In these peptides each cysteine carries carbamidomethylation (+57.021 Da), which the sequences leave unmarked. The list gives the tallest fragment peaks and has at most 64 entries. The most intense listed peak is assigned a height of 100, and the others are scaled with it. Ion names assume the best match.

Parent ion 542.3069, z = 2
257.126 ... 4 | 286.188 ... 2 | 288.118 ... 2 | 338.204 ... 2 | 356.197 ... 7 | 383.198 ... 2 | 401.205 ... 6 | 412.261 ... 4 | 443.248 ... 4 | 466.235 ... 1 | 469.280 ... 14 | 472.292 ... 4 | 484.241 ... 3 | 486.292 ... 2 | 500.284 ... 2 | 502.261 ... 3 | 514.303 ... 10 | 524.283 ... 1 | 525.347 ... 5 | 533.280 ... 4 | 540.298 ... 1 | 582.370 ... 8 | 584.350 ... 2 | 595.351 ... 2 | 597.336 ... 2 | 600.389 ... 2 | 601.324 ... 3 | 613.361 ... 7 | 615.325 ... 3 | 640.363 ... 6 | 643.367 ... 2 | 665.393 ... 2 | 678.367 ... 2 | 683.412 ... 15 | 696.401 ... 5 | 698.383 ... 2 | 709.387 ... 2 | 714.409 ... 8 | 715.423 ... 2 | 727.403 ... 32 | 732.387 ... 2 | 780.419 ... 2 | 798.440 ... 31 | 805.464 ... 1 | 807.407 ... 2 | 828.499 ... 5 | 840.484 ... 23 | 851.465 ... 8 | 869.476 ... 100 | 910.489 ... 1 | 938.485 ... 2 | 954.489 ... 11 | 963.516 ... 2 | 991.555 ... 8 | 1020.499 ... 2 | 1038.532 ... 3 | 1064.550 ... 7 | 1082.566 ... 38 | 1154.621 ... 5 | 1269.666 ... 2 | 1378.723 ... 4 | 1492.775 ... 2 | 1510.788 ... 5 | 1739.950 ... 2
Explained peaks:
- y2, 257.126
- y3, 356.197
- y4, 469.280
- y5, 582.370
- y6, 683.412
- y7, 798.440
- y8, 869.476
- b4, 401.205
- y8-18, 851.465
- b4-18, 383.198
- b5-18, 484.241
- int(ADT), 288.118
Interpretation: TIADTIIVTH (99%)
Modifications: none; Theoretical neutral mass: 1082.5972 Da; Mass error: +1.9 ppm; Matched intensity: 44%; Bonds covered: 7 of 9; Measured neutral mass: 1082.599 Da; Order not shown by the fragments: T1-I2, T9-H10

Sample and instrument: Species of origin: Phytophthora nicotianae. Conditions of this sample: material: zoospore flagella membrane fraction; time: zoospore stage; medium: V8 liquid medium, then 2% water agar for 7 days, zoospores released in water; extract: membrane-enriched (Mem-PER), SDS-PAGE gel band in-gel tryptic digest. The digesting enzyme was trypsin. Mass spectrometer: timsTOF Pro.